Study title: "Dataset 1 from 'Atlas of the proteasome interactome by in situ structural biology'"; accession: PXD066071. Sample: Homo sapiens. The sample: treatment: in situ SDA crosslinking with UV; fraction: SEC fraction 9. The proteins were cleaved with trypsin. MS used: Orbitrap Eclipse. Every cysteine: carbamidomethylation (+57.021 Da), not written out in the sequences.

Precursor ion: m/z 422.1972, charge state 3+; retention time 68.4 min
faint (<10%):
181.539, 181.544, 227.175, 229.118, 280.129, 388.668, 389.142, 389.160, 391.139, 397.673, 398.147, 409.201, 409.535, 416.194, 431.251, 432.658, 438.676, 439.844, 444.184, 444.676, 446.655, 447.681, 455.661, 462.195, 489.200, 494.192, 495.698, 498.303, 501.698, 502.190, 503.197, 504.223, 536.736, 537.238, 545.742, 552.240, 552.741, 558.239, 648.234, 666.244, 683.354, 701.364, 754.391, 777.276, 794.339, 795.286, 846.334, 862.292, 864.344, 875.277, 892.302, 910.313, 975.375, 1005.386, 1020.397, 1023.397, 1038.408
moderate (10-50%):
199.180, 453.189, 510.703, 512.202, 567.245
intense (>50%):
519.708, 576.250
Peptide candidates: no confident match